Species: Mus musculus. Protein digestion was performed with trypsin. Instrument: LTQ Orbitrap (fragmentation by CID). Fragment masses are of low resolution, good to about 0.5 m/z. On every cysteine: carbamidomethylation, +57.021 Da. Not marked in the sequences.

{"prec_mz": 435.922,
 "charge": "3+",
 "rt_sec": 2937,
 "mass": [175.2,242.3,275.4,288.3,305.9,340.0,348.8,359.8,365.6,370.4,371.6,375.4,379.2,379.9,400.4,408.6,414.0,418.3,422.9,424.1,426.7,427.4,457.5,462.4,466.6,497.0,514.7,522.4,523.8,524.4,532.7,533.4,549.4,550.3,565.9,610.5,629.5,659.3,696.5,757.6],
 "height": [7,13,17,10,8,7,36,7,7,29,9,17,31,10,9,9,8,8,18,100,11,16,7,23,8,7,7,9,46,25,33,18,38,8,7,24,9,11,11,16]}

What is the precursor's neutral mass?
It is 1304.744 Da, since (m/z − 1.00728) × 3 gives that value.

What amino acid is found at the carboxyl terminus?
Arginine, symbol R.

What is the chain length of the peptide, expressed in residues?
It contains 12 residues.

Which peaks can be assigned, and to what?
y1 +R (175.2) | y2 +L (288.3) | y3 +S (375.4) | y4 +S (462.4) | y5 +S (549.4) | y5(2+) (275.4) | y6 +F (696.5) | y6(2+) (348.8) | y10(2+) (532.7) | b2 +IK (242.3) | b6 (610.5) | b6(2+) (305.9) | b7 +F (757.6) | b7(2+) (379.2) | b8(2+) +S (422.9) | b9(2+) +S (466.6) | y6-H2O(2+) (340.0) | b7-H2O(2+) (370.4) | b8-H2O(2+) (414.0) | b9-H2O(2+) (457.5) | y5+i (550.3)

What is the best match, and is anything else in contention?
IKPASLFSSSLR - 99%

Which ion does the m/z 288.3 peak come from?
The annotation at m/z 288.3 is y2, which stands for the last 2 residues (LR), charge 1+.

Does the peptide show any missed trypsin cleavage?
None were missed.

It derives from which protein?
TBC domain-containing protein kinase-like protein (Tbck, Q8BM85), residues 284 to 295.

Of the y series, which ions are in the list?
y1, y2, y3, y4, y5, y6 and y10.